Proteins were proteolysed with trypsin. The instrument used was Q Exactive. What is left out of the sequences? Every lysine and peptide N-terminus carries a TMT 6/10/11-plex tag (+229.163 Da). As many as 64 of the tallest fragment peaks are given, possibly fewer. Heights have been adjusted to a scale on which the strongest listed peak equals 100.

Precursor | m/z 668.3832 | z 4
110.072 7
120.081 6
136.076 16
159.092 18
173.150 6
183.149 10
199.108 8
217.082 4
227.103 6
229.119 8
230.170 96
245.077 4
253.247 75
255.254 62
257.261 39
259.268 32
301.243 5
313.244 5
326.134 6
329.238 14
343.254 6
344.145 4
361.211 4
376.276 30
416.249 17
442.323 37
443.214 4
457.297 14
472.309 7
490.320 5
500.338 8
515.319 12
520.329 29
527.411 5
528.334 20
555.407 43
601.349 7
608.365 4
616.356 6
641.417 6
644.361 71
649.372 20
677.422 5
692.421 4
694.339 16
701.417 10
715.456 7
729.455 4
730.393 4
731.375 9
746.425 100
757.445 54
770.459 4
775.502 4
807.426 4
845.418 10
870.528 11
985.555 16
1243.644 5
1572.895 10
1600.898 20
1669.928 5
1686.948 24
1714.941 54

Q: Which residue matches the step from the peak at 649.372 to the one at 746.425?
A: Subtraction gives 97.053, which matches the residue mass of proline (P) (97.053).

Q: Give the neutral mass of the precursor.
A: A neutral mass of 2669.504 Da follows from (m/z − 1.00728) × 4.

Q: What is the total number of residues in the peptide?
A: 17 residues.

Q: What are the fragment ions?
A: 159.09 immonium W, 230.17 tag ion, 376.28 y1, 416.25 b1, 515.32 b2, 520.33 y3, 601.35 internal EKN, 644.36 b3, 649.37 y4, 729.46 a4, 730.39 internal EEKN, 731.38 internal DEEK, 746.43 y5, 757.45 b4, 870.53 b5, 985.56 b6, 1243.64 b8, 1572.90 a9, 1600.90 b9, 1686.95 a10, 1714.94 b10

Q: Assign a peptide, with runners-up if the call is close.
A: WVEILDEEKNPIPEGSK
ID confidence: near certain

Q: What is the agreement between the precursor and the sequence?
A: Calc. m/z 668.3794, error +5.7 ppm.

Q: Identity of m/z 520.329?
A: m/z 520.329 is labelled y3, which refers to the last 3 residues (GSK), charge 1+.

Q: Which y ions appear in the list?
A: y1, y3, y4 and y5.

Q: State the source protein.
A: Phospholipase D (KIW84_077038, A0A9D5A072, Pisum sativum), residues 125 to 141.